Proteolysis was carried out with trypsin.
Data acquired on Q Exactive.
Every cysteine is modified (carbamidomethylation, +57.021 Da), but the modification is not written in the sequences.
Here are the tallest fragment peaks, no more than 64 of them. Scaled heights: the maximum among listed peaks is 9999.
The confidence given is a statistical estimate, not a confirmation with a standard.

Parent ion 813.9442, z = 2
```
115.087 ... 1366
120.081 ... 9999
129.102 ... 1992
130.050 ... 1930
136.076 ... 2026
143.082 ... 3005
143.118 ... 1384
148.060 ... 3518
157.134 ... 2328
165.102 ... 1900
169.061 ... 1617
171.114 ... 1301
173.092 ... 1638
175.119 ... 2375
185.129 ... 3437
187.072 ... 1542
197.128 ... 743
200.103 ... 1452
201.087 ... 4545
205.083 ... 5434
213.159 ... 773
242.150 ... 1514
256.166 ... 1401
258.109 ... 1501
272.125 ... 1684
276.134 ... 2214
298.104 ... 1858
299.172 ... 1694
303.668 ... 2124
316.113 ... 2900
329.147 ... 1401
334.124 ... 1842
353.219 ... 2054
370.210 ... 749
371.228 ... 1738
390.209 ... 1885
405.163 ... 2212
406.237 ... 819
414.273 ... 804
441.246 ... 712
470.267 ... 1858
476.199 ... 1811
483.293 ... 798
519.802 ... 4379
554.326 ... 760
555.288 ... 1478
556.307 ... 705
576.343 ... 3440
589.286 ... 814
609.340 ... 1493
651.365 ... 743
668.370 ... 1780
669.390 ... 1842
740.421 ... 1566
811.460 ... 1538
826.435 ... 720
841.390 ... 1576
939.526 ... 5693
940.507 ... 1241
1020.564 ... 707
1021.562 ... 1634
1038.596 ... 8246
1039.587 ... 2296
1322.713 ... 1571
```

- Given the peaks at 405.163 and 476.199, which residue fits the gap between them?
  The spacing comes out at 71.036. That corresponds to alanine (A), residue mass 71.037.

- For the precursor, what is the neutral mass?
  1625.874 Da [(m/z − 1.00728) × 2].

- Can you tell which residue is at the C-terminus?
  Residue: glutamate (E).

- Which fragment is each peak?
  130.05: y1-H2O+
148.06: y1+
157.13: a2+
185.13: b2+
187.07: y2-H2O+
205.08: y2+
256.17: IAA internal
258.11: AEG internal
272.13: AAE internal
299.17: INA internal
316.11: y3-H2O+
329.15: AAEG internal
334.12: y3+
353.22: b4-H2O+
370.21: INAA internal
371.23: b4+
405.16: y4+
476.20: y5+
589.29: y6+
669.39: b7+
740.42: b8+
811.46: b9+
939.53: b10+
1021.56: b11-NH3+
1038.60: b11+

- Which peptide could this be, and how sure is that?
  IASVINAAAQVIAAEGE - secure

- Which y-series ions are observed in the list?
  y1, y2, y3, y4, y5 and y6.

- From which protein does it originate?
  Alkyl hydroperoxide reductase AhpD (ahpD, A0AAQ0FEL1, Burkholderia cepacia), residues 159 to 175 (shared; other genes: 1).

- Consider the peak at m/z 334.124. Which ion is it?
  The signal at m/z 334.124 is annotated y3+: the last 3 residues (EGE), charge 1+.